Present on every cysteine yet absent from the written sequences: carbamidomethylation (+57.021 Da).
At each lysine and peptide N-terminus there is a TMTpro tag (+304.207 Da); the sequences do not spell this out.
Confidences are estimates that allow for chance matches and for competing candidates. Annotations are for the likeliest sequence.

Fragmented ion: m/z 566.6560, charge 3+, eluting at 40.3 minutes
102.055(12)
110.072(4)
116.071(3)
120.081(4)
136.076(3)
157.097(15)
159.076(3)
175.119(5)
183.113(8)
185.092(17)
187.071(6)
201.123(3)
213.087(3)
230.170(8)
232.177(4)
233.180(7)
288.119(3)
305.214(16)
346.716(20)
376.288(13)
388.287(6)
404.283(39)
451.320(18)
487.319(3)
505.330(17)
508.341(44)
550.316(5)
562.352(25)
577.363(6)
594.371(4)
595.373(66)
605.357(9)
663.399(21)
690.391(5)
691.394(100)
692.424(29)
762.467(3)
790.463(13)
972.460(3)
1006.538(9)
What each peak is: 102.055 -> imm. E | 157.097 -> int PS-CO | 159.076 -> int TG | 183.113 -> int VT-H2O | 185.092 -> int PS | 187.071 -> int GE | 201.123 -> int VT | 213.087 -> int DP | 288.119 -> int TGE | 305.214 -> whole tag | 346.716 -> y4²⁺ | 376.288 -> a1 | 404.283 -> b1 | 451.320 -> y1 | 487.319 -> b2-H2O | 505.330 -> b2 | 508.341 -> y2 | 562.352 -> b3 | 577.363 -> y3-H2O | 595.373 -> y3 | 663.399 -> a4 | 691.394 -> b4 | 692.424 -> y4 | 762.467 -> a5 | 790.463 -> b5 | 1006.538 -> b7
Ranking:
1. VTGEVTDPSGK | 99%
Mods: only the fixed ones | Mass error: -1.8 ppm | Share of listed intensity explained: 88% | Cleavages seen: 9 of 10 | Protein's organism: Homo sapiens | Measured neutral mass: 1696.946 Da | Order taken from the database: T6-D7

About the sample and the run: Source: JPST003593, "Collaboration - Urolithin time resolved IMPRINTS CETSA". This one is from Homo sapiens. The sample: strain: HEK293; material: cells; fraction: 8. Digestion protease: trypsin. Instrument = Q Exactive; fragmentation = HCD.